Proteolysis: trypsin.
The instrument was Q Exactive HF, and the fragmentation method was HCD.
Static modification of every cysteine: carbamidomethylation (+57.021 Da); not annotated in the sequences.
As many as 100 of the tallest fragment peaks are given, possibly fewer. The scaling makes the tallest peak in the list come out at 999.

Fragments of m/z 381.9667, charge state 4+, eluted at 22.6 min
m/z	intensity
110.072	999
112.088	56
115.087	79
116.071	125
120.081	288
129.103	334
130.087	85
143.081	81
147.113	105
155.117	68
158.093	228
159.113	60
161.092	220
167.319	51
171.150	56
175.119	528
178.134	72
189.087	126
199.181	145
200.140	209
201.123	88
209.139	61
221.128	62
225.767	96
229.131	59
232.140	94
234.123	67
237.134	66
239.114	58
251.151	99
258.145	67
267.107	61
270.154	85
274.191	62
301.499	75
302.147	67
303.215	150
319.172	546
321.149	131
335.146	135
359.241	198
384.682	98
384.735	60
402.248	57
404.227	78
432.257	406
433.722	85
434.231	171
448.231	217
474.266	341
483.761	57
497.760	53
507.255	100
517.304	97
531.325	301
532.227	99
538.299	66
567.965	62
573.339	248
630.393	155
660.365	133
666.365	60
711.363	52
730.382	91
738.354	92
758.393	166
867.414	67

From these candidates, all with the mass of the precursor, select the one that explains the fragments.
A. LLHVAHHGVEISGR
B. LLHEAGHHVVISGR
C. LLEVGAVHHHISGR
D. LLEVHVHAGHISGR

B; LLHEAGHHVVISGR. Count of matched b and y ions: 6 for A, 9 for B, 4 for C and 4 for D.

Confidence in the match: 99%
Peak identities:
  175.119 y1 +R
  232.140 y2 +G
  319.172 y3 +S
  432.257 y4 +I
  531.325 y5 +V
  630.393 y6 +V
  758.393 b7
  448.231 b8^2 +H
  497.760 b9^2 +V
  158.093 y1-17
  302.147 y3-17
  538.299 b10-18^2
  199.181 a2
  201.123 internal-IS
  209.139 internal-HV-28
  237.134 internal-HV
  239.114 internal-HE-28
  251.151 internal-LH
  258.145 internal-ISG
  267.107 internal-HE
  110.072 immonium H
  112.088 immonium R-17